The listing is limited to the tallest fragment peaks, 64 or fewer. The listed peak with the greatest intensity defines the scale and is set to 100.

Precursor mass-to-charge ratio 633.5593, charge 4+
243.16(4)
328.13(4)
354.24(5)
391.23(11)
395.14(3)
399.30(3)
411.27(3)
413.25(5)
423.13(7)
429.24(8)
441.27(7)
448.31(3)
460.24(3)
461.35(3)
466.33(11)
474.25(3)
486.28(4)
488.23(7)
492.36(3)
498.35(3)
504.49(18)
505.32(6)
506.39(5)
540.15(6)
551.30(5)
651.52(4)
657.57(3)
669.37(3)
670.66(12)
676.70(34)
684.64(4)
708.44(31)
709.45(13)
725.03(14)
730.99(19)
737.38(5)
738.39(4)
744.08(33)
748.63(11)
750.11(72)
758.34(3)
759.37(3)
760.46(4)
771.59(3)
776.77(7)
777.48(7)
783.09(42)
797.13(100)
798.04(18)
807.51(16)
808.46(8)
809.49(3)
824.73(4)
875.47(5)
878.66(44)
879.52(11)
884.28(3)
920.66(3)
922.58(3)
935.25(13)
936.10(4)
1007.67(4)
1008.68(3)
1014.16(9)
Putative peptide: ANVGYGTIYPGAMSHQSGSAGHLAGK
Confidence in the match: 99%
Calculated mass: 2530.2023 Da; Precursor error: +2.3 ppm; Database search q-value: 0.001; From protein: Pyridoxal phosphate-dependent aminotransferase (B9G79_07925, A0A1Z3N7P2); Protein's organism: Bdellovibrio bacteriovorus; Precursor neutral mass: 2530.208 Da; Order taken from the database: A1-N2, G6-T7, G11-H15, Q16-K26
Annotation:
488.23,b5-NH3
670.66,y21-H2O³⁺ or y21-NH3³⁺
676.70,y21³⁺
725.03,y22-H2O³⁺ or y22-NH3³⁺
730.99,y22³⁺
748.63,y16²⁺
750.11,y23³⁺
758.34,b8-H2O
760.46,b15²⁺
783.09,y24³⁺
797.13,y17²⁺
878.66,y18²⁺
935.25,y19²⁺
1014.16,y21²⁺

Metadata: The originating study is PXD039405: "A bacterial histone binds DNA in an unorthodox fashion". Sample details: organism: Bdellovibrio bacteriovorus; material: cells; extract: sucrose gradient top fraction (soluble cytosolic proteins); method: LTQ Orbitrap Velos, CID, 120 min stepped gradient. Digestion: trypsin. Method used for fragmentation: CID. MS2 resolution: low (0.5 m/z tolerance).